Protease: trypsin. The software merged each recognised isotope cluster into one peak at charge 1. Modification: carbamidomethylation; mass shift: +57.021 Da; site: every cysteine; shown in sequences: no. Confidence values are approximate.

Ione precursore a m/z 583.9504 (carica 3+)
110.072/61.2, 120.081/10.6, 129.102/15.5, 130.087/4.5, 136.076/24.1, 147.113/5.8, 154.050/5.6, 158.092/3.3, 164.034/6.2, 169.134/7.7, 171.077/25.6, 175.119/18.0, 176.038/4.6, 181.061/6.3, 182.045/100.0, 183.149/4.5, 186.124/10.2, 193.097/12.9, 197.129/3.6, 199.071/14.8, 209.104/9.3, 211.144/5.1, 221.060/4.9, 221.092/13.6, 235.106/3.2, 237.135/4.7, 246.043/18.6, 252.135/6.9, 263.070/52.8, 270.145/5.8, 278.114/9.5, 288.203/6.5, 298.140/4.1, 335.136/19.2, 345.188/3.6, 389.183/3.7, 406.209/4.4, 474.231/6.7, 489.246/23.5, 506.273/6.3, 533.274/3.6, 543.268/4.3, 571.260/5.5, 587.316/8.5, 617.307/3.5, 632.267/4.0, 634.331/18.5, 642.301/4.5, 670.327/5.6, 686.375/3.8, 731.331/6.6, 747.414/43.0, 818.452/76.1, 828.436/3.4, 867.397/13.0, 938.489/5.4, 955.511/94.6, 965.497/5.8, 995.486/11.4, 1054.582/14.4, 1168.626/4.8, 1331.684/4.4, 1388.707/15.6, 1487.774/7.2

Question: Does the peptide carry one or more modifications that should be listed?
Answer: The answer is yes: oxidation on M2 and dioxidation on W12.

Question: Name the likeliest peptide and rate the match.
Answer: DM(+15.99)VGYNVHALQW(+31.99)LR (fairly confident, 90%)

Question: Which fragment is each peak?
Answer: 175.119 = y1, 288.203 = y2, 506.273 = y3, 634.331 = y4, 747.414 = y5, 818.452 = y6, 955.511 = y7, 1054.582 = y8, 1168.626 = y9, 1331.684 = y10, 1388.707 = y11, 1487.774 = y12, 263.070 = b2, 158.092 = y1-NH3, 489.246 = y3-NH3, 617.307 = y4-NH3, 938.489 = y7-NH3, 199.071 = b2-CH4SO, 298.140 = b3-CH4SO, 632.267 = b6-CH4SO, 731.331 = b7-CH4SO, 193.097 = internal GY-CO, 209.104 = internal HA, 221.092 = internal GY, 237.135 = internal VH, 278.114 = internal YN, 335.136 = internal GYN, 110.072 = imm H, 136.076 = imm Y

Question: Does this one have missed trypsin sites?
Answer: None present.

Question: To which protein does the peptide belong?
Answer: WD repeat-containing protein 3 (LOC118264676, A0A9R0ECT3, Spodoptera frugiperda), residues 870 to 883; number of other genes with the same peptide: 3.

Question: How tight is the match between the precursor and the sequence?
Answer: The calculated value is m/z 583.9508, and the resulting error is -0.6 ppm.